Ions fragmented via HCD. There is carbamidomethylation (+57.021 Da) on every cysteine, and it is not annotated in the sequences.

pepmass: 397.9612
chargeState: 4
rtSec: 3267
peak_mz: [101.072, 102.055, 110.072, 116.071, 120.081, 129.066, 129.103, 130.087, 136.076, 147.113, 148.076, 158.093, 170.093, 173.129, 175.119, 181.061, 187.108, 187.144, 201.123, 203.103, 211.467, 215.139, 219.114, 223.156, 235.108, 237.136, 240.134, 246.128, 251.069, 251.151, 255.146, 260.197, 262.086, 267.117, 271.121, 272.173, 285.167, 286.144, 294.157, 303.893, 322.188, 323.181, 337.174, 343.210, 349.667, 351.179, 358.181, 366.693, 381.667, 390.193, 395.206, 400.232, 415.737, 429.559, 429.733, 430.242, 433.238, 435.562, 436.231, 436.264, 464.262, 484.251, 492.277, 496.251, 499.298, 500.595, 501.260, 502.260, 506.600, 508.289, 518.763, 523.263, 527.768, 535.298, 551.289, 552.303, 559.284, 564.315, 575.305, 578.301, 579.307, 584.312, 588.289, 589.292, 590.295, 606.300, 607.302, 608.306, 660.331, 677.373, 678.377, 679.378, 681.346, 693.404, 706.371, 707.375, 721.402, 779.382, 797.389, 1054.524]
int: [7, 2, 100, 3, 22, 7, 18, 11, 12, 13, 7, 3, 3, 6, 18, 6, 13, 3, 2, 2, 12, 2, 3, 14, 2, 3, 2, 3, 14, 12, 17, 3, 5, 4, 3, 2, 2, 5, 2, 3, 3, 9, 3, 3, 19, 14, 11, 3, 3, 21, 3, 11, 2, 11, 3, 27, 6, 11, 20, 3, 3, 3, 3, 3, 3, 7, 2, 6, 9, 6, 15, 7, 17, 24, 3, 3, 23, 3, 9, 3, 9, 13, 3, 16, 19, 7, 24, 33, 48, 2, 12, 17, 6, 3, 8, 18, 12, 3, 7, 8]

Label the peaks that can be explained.
y1 +R 175.12
y2 +P 272.17
y3 +A 343.21
y4 +S 430.24
y5 +E 559.28
y6 +T 660.33
y7 +H 797.39
y9 2+ +GL 484.25
y10 +S 1054.52
y10 2+ 527.77
y11 2+ +I 584.31
y12 3+ +H 435.56
y15 3+ +GGV 506.60
b2 +AG 129.07
b6 535.30
y2-NH3 255.15
y7-H2O 779.38
y7-H2O 2+ 390.19
y10-H2O 2+ 518.76
y11-H2O 2+ 575.31
a2 101.07
a3 158.09
int. IS-CO 173.13
int. IS 201.12
int. HI-CO 223.16
int. VH 237.14
int. HI 251.15
int. GVH 294.16
int. GGVH 351.18
int. HISG 395.21
imm E 102.06
imm H 110.07

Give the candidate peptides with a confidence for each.
AGGVHISGLHTESAPR (prob. 0.99)